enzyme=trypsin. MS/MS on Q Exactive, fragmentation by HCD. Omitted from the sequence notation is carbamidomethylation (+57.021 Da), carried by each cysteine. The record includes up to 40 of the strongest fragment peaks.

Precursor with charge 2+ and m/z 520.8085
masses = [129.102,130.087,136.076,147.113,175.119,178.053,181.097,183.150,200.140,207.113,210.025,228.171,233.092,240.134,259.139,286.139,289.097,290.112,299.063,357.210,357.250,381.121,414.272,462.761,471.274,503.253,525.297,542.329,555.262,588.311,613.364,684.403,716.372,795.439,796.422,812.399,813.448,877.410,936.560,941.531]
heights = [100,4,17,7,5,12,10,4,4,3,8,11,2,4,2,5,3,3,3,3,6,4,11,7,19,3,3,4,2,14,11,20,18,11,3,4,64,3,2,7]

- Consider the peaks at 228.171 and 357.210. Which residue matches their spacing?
  Peak-to-peak difference 129.039; matches glutamate (E), residue mass 129.043.

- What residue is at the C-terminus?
  Residue: lysine (K).

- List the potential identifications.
  VKEAAQGPLK (confidence 0.99)

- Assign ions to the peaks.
  y1 +K at 147.11 | y3 +PL at 357.25 | y4 +G at 414.27 | y5 +Q at 542.33 | y6 +A at 613.36 | y7 +A at 684.40 | y8 +E at 813.45 | y9 2+ +K at 471.27 | b2 +VK at 228.17 | b3 +E at 357.21 | y1-H2O at 129.10 | y1-NH3 at 130.09 | y5-NH3 at 525.30 | y8-H2O at 795.44 | y8-NH3 at 796.42 | y9-NH3 2+ at 462.76

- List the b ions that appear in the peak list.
  b2 and b3.

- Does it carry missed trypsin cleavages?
  After K2; 1 in total.

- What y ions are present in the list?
  y1, y3, y4, y5, y6, y7, y8 and y9.

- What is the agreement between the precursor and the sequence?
  With a calculated m/z of 520.8086, the error comes to -0.1 ppm.